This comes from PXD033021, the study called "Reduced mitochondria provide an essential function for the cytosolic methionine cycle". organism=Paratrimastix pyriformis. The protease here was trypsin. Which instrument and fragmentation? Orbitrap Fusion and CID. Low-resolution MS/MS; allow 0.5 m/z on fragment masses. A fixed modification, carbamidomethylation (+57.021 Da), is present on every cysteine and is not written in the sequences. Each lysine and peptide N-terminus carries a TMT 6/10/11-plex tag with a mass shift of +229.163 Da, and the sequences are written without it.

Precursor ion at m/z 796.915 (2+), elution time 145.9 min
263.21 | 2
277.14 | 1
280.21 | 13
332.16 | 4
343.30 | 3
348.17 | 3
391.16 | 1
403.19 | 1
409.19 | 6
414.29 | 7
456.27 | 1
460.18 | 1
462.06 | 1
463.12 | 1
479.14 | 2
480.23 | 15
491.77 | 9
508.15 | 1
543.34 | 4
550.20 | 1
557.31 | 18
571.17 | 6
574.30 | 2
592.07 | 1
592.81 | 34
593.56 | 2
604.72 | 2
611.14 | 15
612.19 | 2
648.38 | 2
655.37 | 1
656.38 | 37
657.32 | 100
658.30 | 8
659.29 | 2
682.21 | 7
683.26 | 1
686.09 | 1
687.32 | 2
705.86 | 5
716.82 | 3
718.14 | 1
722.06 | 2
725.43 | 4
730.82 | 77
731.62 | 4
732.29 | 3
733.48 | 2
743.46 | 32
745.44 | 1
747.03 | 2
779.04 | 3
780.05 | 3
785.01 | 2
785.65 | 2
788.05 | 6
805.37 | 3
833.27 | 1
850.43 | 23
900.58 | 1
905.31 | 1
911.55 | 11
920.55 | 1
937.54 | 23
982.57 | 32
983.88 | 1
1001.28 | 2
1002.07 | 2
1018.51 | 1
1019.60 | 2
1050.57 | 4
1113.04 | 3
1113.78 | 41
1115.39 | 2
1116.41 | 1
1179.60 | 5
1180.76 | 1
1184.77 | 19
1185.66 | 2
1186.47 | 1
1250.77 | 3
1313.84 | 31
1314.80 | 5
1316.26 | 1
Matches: {"LAEISPAAMAEFN": 0.99}
Modifications: only the fixed ones | Formula: C68[13C]4H114N15[15N]O22S | Monoisotopic mass: 1591.8119 Da | Intensity explained: 50% | Cleavages seen: 10 of 12 | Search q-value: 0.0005 | Observed mass: 1591.815 Da | Peptide ends: one end was not made by the enzyme | Residues whose order the peaks leave open: P6-A7, F12-N13
Assignments:
* 1113.78 = b9
* 656.38 = b4
* 743.46 = b5
* 982.57 = b8
* 1313.84 = b11
* 937.54 = y9
* 850.43 = y8
* 1184.77 = b10
* 611.14 = y5
* 480.23 = y4
* 280.21 = y2
* 911.55 = b7
* 682.21 = y6
* 414.29 = b2
* 409.19 = y3
* 788.05 = p-H2O 2+
* 1179.60 = y11
* 1314.80 = b11 iso1
* 543.34 = b3
* 1050.57 = y10
* 725.43 = b5-H2O
* 343.30 = b1
* 1185.66 = b10 iso1
* 263.21 = y2-NH3
* 612.19 = y5 iso1
* 683.26 = y6 iso1
* 1180.76 = y11 iso1